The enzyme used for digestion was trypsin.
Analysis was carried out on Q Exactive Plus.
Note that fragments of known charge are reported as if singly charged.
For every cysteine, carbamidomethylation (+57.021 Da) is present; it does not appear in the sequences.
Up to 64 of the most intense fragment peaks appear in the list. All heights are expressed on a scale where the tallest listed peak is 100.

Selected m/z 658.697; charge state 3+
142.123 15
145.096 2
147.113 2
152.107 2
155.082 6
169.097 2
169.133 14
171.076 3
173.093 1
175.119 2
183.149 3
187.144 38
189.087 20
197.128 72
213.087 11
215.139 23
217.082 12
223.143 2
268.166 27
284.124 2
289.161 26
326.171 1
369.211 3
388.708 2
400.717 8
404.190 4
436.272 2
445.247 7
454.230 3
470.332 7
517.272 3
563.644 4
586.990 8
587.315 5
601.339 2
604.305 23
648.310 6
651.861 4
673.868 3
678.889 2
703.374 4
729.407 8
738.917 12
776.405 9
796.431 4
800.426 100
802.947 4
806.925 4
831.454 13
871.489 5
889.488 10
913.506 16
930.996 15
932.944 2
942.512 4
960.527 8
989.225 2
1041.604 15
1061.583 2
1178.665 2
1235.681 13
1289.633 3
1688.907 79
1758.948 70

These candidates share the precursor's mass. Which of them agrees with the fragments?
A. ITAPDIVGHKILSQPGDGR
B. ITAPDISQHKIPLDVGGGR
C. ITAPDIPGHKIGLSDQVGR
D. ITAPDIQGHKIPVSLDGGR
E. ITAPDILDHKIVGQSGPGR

Result: D, ITAPDIQGHKIPVSLDGGR. The b and y ion matches total 8 for A, 8 for B, 6 for C, 18 for D and 6 for E.

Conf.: very strong
Interpreted peaks:
800.426 → y8
1688.907 → y16
197.128 → b2-H2O
187.144 → a2
268.166 → b3-H2O
289.161 → y3
215.139 → b2
604.305 → y6
913.506 → y9
930.996 → y18(2+)
1041.604 → y10
1235.681 → y12
738.917 → y14(2+)
213.087 → internal PD
400.717 → y8(2+)
729.407 → b14(2+)
155.082 → internal TA-H2O
648.310 → internal PDIQGH
703.374 → y7
404.190 → y4
563.644 → y16(3+)
517.272 → y5
454.230 → internal PDIQ
673.868 → y13-NH3(2+)
284.124 → internal APD
1178.665 → y11
175.119 → y1
1061.583 → b10
145.096 → internal TA-CO
169.097 → internal AP
326.171 → internal PDI
173.093 → internal TA